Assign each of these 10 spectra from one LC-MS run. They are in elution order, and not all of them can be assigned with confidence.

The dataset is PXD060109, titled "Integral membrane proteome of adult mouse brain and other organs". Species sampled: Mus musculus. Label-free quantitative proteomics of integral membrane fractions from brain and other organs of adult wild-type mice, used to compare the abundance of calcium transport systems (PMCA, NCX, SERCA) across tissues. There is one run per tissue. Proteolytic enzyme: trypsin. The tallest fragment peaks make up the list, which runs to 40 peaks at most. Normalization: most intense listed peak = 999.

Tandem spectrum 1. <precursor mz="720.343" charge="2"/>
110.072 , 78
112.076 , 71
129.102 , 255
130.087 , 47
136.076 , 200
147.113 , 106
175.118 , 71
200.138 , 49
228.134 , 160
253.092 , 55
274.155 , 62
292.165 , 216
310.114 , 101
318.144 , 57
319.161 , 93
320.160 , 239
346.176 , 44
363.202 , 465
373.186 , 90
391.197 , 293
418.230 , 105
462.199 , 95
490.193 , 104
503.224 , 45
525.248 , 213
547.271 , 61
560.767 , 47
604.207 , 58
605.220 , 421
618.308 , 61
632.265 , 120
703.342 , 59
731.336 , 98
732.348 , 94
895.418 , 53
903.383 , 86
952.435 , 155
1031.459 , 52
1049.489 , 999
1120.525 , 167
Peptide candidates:
  K(+27.99)YAPGYNAEVGDK	high
Peak labels:
m/z 129.102: a1+
m/z 130.087: y1-NH3+
m/z 136.076: imm. Y
m/z 147.113: y1+
m/z 292.165: a2+
m/z 318.144: int(PGY)
m/z 319.161: y3+
m/z 320.160: b2+
m/z 363.202: a3+
m/z 373.186: b3-H2O+
m/z 391.197: b3+
m/z 418.230: y4+
m/z 503.224: b9-NH3++
m/z 525.248: y10++
m/z 547.271: y5+
m/z 560.767: y11++
m/z 618.308: y6+
m/z 632.265: int(PGYNAE)
m/z 732.348: y7+
m/z 895.418: y8+
m/z 952.435: y9+
m/z 1049.489: y10+
m/z 1120.525: y11+

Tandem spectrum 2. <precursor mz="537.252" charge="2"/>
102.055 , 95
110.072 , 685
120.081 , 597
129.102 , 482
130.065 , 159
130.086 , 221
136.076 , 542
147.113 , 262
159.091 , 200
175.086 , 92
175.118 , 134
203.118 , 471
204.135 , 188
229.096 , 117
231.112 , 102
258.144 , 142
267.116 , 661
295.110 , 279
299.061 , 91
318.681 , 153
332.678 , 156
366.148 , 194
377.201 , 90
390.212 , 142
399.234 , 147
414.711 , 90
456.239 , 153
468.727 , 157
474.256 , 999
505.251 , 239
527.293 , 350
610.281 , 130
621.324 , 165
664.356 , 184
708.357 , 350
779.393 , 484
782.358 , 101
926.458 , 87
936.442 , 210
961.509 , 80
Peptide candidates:
  M(+15.99)FASFPTT(+27.99)K	moderate
  M(+15.99)FASFPT(+27.99)TK	very low
Peak labels, assuming the first:
m/z 120.081: imm. F
m/z 129.102: y1-H2O+
m/z 130.086: y1-NH3+
m/z 147.113: y1+
m/z 231.112: b2-CH4SO+
m/z 258.144: y2-H2O+
m/z 267.116: a2+
m/z 295.110: b2+
m/z 366.148: b3+
m/z 377.201: y3+
m/z 474.256: y4+
m/z 505.251: prec-CH4SO++
m/z 621.324: y5+
m/z 708.357: y6+
m/z 779.393: y7+
m/z 926.458: y8+

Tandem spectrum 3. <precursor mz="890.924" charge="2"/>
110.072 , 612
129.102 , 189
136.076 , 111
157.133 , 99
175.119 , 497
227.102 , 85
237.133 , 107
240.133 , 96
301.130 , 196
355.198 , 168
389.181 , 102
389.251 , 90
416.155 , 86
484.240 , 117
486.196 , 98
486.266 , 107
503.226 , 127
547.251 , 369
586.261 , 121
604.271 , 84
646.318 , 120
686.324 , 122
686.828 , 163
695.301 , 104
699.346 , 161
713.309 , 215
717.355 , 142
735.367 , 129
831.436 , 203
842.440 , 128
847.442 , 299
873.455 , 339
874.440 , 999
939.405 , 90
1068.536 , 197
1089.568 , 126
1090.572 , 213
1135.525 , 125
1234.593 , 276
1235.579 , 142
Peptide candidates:
  (+27.99)-GGDPTKEPEPVVHYDI	very low
  GGDPT(+27.99)KEPEPVVHYDI	very low
Peak labels, assuming the first:
m/z 110.072: imm. H
m/z 136.076: imm. Y
m/z 355.198: int(KEP)
m/z 416.155: int(HYD)
m/z 484.240: int(KEPE)
m/z 547.251: y4+
m/z 646.318: y5+
m/z 686.324: b13++
m/z 686.828: b13++ 13C
m/z 695.301: b7-H2O+
m/z 713.309: b7+
m/z 842.440: y7+
m/z 939.405: b9+
m/z 1068.536: y9+
m/z 1135.525: b11+
m/z 1234.593: b12+

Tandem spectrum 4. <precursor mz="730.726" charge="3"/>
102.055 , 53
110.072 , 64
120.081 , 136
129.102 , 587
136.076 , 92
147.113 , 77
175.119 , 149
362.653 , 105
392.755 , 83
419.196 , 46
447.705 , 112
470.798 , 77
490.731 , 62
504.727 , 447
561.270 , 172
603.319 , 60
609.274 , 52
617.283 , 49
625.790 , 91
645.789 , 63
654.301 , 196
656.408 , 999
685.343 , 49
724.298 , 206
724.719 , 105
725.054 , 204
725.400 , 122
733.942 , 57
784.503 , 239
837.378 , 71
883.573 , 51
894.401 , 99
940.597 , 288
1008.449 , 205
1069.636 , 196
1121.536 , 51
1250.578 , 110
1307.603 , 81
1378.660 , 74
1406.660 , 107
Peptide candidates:
  RS(+27.99)HAEDLGNLEGVKPAVLTR	low
  (+27.99)-RSHAEDLGNLEGVKPAVLTR	very low
Peak labels, assuming the first:
m/z 102.055: imm. E
m/z 110.072: imm. H
m/z 175.119: y1+
m/z 362.653: b6++
m/z 392.755: y7++
m/z 419.196: b7++
m/z 447.705: b8++
m/z 470.798: y9++
m/z 504.727: b9++
m/z 561.270: b10++
m/z 609.274: b5+
m/z 617.283: b11-NH3++
m/z 625.790: b11++
m/z 645.789: b12-NH3++
m/z 654.301: b12++
m/z 656.408: y6+
m/z 724.298: b6+
m/z 724.719: prec-H2O+++
m/z 725.054: prec-NH3+++
m/z 733.942: y14++
m/z 784.503: y7+
m/z 837.378: b7+
m/z 883.573: y8+
m/z 894.401: b8+
m/z 940.597: y9+
m/z 1008.449: b9+
m/z 1069.636: y10+
m/z 1121.536: b10+
m/z 1250.578: b11+
m/z 1307.603: b12+
m/z 1406.660: b13+

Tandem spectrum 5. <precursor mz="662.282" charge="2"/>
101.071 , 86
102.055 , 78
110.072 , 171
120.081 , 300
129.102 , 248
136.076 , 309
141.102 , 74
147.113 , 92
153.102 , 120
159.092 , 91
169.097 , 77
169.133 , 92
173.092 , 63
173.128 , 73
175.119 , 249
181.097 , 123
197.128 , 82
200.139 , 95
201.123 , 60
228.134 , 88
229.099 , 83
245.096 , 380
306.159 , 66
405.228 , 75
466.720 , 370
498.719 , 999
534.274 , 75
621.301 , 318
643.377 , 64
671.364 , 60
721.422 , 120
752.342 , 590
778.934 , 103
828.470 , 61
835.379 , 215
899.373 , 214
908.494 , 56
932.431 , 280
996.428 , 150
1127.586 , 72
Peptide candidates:
  C(+39.99)LAPM(+15.99)MSEVMR	moderate
Peak labels:
m/z 102.055: imm. E
m/z 141.102: int(AP-CO)
m/z 169.097: int(AP)
m/z 175.119: y1+
m/z 229.099: a2+
m/z 245.096: int(PM(+15.99))
m/z 306.159: y2+
m/z 405.228: y3+
m/z 466.720: y8-CH4SO++
m/z 498.719: y8++
m/z 534.274: y4+
m/z 621.301: y5+
m/z 752.342: y6+
m/z 835.379: y7-CH4SO+
m/z 899.373: y7+
m/z 932.431: y8-CH4SO+
m/z 996.428: y8+

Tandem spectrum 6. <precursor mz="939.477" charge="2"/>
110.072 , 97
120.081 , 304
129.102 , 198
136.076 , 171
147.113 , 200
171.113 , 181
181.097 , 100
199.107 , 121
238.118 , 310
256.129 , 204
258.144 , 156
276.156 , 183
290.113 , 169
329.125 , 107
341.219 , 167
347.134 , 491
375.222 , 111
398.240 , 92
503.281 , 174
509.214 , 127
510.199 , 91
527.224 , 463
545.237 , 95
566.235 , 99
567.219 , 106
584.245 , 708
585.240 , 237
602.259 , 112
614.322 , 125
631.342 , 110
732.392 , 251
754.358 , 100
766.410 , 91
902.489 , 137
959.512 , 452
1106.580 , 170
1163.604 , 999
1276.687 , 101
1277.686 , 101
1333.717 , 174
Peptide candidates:
  (+27.99)-NFGPTGIGFGGLTQQVEK	high
Peak labels:
m/z 120.081: imm. F
m/z 129.102: y1-H2O+
m/z 147.113: y1+
m/z 171.113: int(GI)
m/z 181.097: int(PT-H2O)
m/z 199.107: int(PT)
m/z 238.118: int(GPT-H2O)
m/z 256.129: int(GPT)
m/z 258.144: y2-H2O+
m/z 276.156: y2+
m/z 290.113: b2+
m/z 329.125: b3-H2O+
m/z 347.134: b3+
m/z 375.222: y3+
m/z 503.281: y4+
m/z 527.224: b5-H2O+
m/z 545.237: b5+
m/z 584.245: b6-H2O+
m/z 585.240: b6-NH3+
m/z 602.259: b6+
m/z 614.322: y5-NH3+
m/z 631.342: y5+
m/z 732.392: y6+
m/z 754.358: b8-H2O+
m/z 766.410: y15++
m/z 902.489: y8+
m/z 959.512: y9+
m/z 1106.580: y10+
m/z 1163.604: y11+
m/z 1276.687: y12+
m/z 1277.686: y12+ 13C
m/z 1333.717: y13+

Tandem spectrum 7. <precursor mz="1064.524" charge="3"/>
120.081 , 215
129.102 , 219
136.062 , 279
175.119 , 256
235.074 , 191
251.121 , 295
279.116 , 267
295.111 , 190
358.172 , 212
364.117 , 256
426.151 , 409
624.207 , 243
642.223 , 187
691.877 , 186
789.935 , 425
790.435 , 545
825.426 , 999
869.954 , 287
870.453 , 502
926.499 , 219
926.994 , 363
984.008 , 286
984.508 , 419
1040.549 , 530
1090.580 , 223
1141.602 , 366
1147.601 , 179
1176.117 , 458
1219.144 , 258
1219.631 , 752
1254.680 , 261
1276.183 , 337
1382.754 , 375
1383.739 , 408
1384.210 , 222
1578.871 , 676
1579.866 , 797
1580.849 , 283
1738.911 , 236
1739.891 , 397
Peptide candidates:
  M(+15.99)FMSELSGNVIDIC(+57.02)PVGALTSKPYAFTAR	low
  MFM(+15.99)SELSGNVIDIC(+57.02)PVGALTSKPYAFTAR	low
Peak labels, assuming the first:
m/z 120.081: imm. F
m/z 175.119: y1+
m/z 251.121: int(FM-CO)
m/z 279.116: int(FM)
m/z 295.111: b2+
m/z 358.172: int(SGNV)
m/z 426.151: b3+
m/z 624.207: b5-H2O+
m/z 642.223: b5+
m/z 691.877: y13++
m/z 789.935: y15++
m/z 790.435: y15++ 13C
m/z 825.426: y7+
m/z 869.954: y16++
m/z 870.453: y16++ 13C
m/z 926.499: y17++
m/z 926.994: y17++ 13C
m/z 984.008: y18++
m/z 984.508: y18++ 13C
m/z 1040.549: y9+
m/z 1141.602: y10+
m/z 1219.144: y23++
m/z 1254.680: y11+
m/z 1382.754: y13+
m/z 1578.871: y15+
m/z 1579.866: y15+ 13C
m/z 1738.911: y16+

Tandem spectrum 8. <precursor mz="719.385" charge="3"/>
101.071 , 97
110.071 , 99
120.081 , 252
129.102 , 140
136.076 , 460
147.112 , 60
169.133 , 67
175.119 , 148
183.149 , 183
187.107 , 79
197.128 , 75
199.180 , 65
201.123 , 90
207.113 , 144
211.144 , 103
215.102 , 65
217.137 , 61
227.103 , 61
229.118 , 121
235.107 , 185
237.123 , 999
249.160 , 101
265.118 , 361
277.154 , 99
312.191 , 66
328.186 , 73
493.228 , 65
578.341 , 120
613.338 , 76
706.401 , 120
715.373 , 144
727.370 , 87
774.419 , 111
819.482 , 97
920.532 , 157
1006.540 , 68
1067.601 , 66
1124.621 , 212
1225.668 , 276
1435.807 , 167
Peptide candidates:
  TYLDVEPITGFTLQFAK(+57.02)R	moderate
Peak labels:
m/z 101.071: imm. Q
m/z 120.081: imm. F
m/z 136.076: imm. Y
m/z 175.119: y1+
m/z 183.149: int(PI-CO)
m/z 187.107: int(DV-CO)
m/z 201.123: int(LD-CO)
m/z 211.144: int(PI)
m/z 215.102: int(DV)
m/z 227.103: int(EP)
m/z 229.118: int(LD)
m/z 237.123: a2+
m/z 249.160: int(YL-CO)
m/z 265.118: b2+
m/z 277.154: int(YL)
m/z 312.191: int(PIT)
m/z 328.186: int(LDV)
m/z 493.228: b4+
m/z 578.341: y4+
m/z 613.338: y10++
m/z 706.401: y5+
m/z 774.419: y13-NH3++
m/z 819.482: y6+
m/z 920.532: y7+
m/z 1067.601: y8+
m/z 1124.621: y9+
m/z 1225.668: y10+
m/z 1435.807: y12+

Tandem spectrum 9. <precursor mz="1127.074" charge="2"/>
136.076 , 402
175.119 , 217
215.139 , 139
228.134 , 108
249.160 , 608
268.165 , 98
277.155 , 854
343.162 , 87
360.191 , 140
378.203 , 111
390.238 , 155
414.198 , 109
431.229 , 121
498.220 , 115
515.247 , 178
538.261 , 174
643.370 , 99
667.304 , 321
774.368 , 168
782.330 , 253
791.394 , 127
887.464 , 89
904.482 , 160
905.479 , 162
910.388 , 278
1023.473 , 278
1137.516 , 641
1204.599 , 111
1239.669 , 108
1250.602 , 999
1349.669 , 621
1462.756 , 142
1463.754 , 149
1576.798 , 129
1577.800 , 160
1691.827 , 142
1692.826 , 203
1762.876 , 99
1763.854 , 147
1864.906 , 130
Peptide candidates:
  IYLTADNLVLNLQDES(+27.99)FTR	low
  IYLTADNLVLNLQDESFT(+27.99)R	very low
Peak labels, assuming the first:
m/z 136.076: imm. Y
m/z 175.119: y1+
m/z 215.139: int(LT)
m/z 228.134: int(NL)
m/z 249.160: a2+
m/z 277.155: b2+
m/z 343.162: int(DNL)
m/z 360.191: int(YLT-H2O)
m/z 378.203: int(YLT)
m/z 390.238: b3+
m/z 414.198: int(ADNL)
m/z 538.261: y4+
m/z 667.304: y5+
m/z 774.368: b7-NH3+
m/z 782.330: y6+
m/z 791.394: b7+
m/z 904.482: b8+
m/z 905.479: b8+ 13C
m/z 910.388: y7+
m/z 1023.473: y8+
m/z 1137.516: y9+
m/z 1250.602: y10+
m/z 1349.669: y11+
m/z 1462.756: y12+
m/z 1463.754: y12+ 13C
m/z 1576.798: y13+
m/z 1577.800: y13+ 13C
m/z 1691.827: y14+
m/z 1692.826: y14+ 13C

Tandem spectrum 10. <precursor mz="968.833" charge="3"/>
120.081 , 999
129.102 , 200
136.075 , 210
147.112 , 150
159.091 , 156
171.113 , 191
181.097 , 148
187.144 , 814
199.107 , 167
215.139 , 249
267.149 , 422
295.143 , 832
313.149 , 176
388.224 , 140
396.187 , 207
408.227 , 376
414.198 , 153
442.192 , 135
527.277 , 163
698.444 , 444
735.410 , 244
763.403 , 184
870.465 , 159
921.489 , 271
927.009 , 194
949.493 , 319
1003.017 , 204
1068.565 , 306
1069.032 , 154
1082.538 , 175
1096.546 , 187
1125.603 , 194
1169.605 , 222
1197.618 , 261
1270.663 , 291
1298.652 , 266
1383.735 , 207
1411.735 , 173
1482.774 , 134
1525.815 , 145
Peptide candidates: no reliable match